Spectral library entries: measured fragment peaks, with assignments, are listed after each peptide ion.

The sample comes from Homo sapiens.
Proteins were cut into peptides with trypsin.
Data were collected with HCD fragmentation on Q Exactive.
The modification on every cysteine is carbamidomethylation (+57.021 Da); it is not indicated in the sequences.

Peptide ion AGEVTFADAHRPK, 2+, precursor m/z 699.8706
101.0726 74 a2
102.0560 164 imm. E
110.0727 103 imm. H
129.0674 275 b2
129.1028 153 y1-H2O
136.0771 122
175.1208 77
187.0737 106 internal GE
201.1256 109 internal VT
229.1210 98 internal EV
244.1685 346 y2
258.1106 947 b3
286.1431 99 internal GEV
329.1863 206 a4
357.1812 152 b4
359.1574 76
400.2730 178 y3
440.2165 113 b5-H2O
458.2281 131 b5
471.2541 110 y8++
488.2234 81
521.7819 355 y9++
537.3367 166 y4
571.3150 275 y10++
587.2933 96 b6-H2O
608.3695 468 y5
635.8232 159
650.3529 127
664.3481 102 y12++
690.3709 97
690.8622 315 parent-H2O++
723.3993 402 y6
794.4347 667 y7
890.4434 114
941.5068 755 y8
1025.5273 79 y9-NH3
1042.5537 999 y9
1141.6237 126 y10
1155.5762 212 b11
1156.5371 99
Assignment confidence: 0.99

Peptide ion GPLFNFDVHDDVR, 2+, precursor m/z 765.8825
120.0824 332 imm. F
127.0875 132 a2
129.1036 305
136.0773 999
147.1146 172
155.0828 271 b2
157.1349 387
175.1191 309 y1
185.1301 313
244.1678 462
268.1683 127 b3
274.1901 399 y2
330.0923 256
394.1437 219
459.1355 311
460.2545 246
634.8324 213
635.3291 376
641.3068 131 y5
650.3323 126
662.3232 209
740.3752 142 y6
757.3828 124
763.3656 703
845.4598 173
855.3988 147 y7
862.4327 595
885.3657 140
973.5120 164
985.4257 211
986.4172 359
1002.4592 169
1009.5112 494
1096.5361 448
1116.5177 241 y9
1172.5240 181
1183.5785 576
1184.5414 292
1263.5803 143 y10
1346.6351 262
Assignment confidence: 0.99